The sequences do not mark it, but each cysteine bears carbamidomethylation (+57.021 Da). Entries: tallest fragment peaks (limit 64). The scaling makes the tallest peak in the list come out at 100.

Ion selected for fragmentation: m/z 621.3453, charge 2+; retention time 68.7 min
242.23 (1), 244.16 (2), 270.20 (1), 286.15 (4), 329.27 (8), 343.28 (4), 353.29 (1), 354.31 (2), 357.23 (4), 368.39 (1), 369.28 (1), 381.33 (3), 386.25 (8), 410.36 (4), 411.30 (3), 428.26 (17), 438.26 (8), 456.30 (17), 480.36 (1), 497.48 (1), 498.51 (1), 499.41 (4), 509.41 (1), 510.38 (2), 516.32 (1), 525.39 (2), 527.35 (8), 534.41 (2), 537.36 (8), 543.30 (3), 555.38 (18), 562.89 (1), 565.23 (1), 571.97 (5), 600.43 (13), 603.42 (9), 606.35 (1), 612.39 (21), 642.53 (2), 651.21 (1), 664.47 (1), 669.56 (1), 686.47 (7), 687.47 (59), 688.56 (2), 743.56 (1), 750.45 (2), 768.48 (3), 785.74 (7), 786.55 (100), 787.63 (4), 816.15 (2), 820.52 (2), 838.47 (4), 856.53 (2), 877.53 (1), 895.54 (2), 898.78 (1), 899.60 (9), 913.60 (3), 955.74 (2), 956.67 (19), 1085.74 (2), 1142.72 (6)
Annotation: y(3)+ +SSK[Label:13C(6)15N(2)] = 329.27 | y(4)+ +G = 386.25 | y(5)+ +I = 499.41 | y(6)+ +T = 600.43 | y(7)+ +S = 687.47 | y(8)+ +V = 786.55 | y(9)+ +I = 899.60 | y(10)+ +G = 956.67 | y(11)+ +E = 1085.74 | y(11)++ = 543.30 | y(12)+ +G = 1142.72 | y(12)++ = 571.97 | b(3)+ +VGE = 286.15 | b(4)+ +G = 343.28 | b(5)+ +I = 456.30 | b(6)+ +V = 555.38 | b(9)+ +STI = 856.53 | b(10)+ +G = 913.60 | y(8)-H2O+ = 768.48 | b(5)-H2O+ = 438.26 | b(6)-H2O+ = 537.36 | b(9)-H2O+ = 838.47 | a(5)+ = 428.26 | a(6)+ = 527.35 | precursor-H2O++ = 612.39 | y(7)+ isotope = 688.56 | y(8)+ isotope = 787.63
Likeliest peptide: VGEGIVSTIGSSK[Label:13C(6)15N(2)]
Match probability: 0.99
PTMs: a heavy SILAC label on K13; Molecular formula: C46[13C]6H92N12[15N]2O20; Monoisotopic mass: 1240.6754 Da; Explained intensity: 81%; Backbone bonds with an ion: 10 of 12; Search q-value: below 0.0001; Protein match: Flotillin-like protein FloA (floA, A6QHB6); Residues: 174-186; Neutral mass: 1240.676 Da; Order not fixed by the main ion series: S11-K13

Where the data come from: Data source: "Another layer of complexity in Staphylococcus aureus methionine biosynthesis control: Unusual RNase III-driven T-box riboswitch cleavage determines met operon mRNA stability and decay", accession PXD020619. Source organism: Staphylococcus aureus subsp. aureus str. Newman. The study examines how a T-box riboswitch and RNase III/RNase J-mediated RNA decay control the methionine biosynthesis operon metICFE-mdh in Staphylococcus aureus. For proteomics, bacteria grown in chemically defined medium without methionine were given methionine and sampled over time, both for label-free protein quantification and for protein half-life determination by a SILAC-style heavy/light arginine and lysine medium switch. Proteolytic enzyme: trypsin. Ion dissociation was performed by CID. Low-resolution MS/MS; allow 0.5 m/z on fragment masses.